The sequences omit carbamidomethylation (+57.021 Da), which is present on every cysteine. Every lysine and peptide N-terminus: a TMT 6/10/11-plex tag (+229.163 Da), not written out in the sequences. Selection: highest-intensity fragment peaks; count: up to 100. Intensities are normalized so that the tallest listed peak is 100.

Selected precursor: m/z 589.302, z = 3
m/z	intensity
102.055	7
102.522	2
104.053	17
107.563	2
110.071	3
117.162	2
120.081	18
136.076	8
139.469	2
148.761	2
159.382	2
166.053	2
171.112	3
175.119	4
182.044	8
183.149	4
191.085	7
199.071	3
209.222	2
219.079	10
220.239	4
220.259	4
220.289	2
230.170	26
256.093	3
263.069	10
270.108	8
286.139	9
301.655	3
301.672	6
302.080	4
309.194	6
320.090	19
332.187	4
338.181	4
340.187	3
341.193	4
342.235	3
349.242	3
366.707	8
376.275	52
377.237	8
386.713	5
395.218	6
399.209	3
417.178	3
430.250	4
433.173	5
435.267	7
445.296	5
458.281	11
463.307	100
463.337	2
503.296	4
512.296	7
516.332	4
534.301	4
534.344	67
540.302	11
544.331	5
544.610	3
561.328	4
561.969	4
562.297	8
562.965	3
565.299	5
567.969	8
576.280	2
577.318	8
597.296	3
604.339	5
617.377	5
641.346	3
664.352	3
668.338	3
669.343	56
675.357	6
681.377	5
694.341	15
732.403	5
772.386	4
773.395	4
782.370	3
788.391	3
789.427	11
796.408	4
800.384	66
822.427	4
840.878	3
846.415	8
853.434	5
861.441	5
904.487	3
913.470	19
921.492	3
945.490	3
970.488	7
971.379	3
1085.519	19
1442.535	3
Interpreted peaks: {"Imm-E": 102.055, "Imm-M": 104.053, "Imm-F": 120.081, "Imm-Y": 136.076, "internal-LG": 171.112, "internal-M[Oxidation]A-28": 191.085, "internal-M[Oxidation]A": 219.079, "intact tag": 230.170, "internal-DM[Oxidation]": 263.069, "internal-LGD": 286.139, "y_4-64(2+)": 309.194, "internal-GDM[Oxidation]": 320.090, "y_4-18(2+)": 332.187, "y_4(2+)": 341.193, "a_1": 349.242, "y_1": 376.275, "b_1": 377.237, "internal-MLGD": 417.178, "internal-LGDM[Oxidation]": 433.173, "y_2-18": 445.296, "y_2": 463.307, "y_3-18": 516.332, "y_3": 534.344, "b_2": 540.302, "p-64(3+)": 567.969, "y_4-64": 617.377, "a_3": 641.346, "y_4-17": 664.352, "b_3": 669.343, "y_4": 681.377, "y_5-64": 732.403, "a_4": 772.386, "b_4-18": 782.370, "y_6-64": 789.427, "y_5": 796.408, "b_4": 800.384, "y_6": 853.434, "b_5": 913.470, "b_6": 970.488, "b_7": 1085.519}
Candidate: FYEMLGDM[Oxidation]ASK [99%]
Modifications: oxidation on M8; Formula: C73[13C]8H126N14[15N]2O23S2; Calculated monoisotopic mass: 1764.8832 Da; Explained intensity: 71%; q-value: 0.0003; Taxon: Oceanidesulfovibrio marinus; Order not shown by the fragments: none

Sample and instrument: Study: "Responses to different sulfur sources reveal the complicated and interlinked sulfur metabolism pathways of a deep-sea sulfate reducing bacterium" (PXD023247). Species: Oceanidesulfovibrio marinus. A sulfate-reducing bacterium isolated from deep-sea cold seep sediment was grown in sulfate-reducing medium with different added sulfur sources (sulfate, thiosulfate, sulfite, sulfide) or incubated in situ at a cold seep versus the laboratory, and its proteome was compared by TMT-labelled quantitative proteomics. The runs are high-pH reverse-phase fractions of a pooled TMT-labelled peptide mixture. Sample details: run type: fraction series; strain: CS1; material: cells. Proteins were subjected to digestion with trypsin. Instrument used: Q Exactive Plus. Fragmentation used: HCD.